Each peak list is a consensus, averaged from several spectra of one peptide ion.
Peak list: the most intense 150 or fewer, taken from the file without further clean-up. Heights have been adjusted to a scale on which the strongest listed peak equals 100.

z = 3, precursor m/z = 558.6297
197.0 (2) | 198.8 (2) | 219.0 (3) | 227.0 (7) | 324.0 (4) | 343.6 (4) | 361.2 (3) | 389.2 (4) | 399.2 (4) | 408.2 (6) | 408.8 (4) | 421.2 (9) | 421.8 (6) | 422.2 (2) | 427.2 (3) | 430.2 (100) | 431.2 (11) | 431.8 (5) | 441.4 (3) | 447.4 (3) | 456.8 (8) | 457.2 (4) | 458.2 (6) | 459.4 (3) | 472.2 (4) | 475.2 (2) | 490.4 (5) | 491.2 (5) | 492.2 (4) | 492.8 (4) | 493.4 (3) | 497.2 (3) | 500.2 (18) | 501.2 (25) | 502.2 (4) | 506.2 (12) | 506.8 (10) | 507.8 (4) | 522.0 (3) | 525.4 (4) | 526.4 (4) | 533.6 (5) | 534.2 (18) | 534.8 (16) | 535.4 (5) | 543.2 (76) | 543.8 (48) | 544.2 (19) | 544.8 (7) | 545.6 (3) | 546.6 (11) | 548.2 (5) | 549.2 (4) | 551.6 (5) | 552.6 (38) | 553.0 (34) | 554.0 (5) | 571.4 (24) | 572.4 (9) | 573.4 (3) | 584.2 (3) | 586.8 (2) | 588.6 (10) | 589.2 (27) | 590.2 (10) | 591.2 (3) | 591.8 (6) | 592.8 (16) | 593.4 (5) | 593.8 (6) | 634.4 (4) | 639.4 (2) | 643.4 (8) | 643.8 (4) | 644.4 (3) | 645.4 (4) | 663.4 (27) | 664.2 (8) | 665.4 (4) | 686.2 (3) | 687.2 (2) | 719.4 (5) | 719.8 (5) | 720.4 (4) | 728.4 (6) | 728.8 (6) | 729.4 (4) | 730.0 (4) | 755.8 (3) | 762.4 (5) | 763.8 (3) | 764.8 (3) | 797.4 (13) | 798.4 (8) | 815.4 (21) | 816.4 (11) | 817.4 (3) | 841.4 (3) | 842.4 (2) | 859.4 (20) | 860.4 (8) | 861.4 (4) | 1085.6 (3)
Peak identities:
548.2,y5
663.4,y6
762.4,y7
859.4,y8
430.2,y8++
1085.6,y10
543.2,y10++
592.8,y11++
219.0,b2
389.2,b4
589.2,b6
815.4,b8
456.8,b9++
506.2,b10++
421.2,y8-H2O++
534.2,y10-H2O++
571.4,b6-H2O
797.4,b8-H2O
552.6,p-H2O+++
572.4,b6-H2O M+1
590.2,b6 M+1
798.4,b8-H2O M+1
816.4,b8 M+1
860.4,y8 M+1
ID: FAGLTVPEPVDTQTAK [confident]
Modifications: none | Formula: C75H120N18O25 | Intensity explained: 50% | Bond coverage: 8 of 15

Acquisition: The sample was taken from Danio rerio. Fragment ions were generated by CID. The fragment scans are low resolution (about ±0.5 m/z).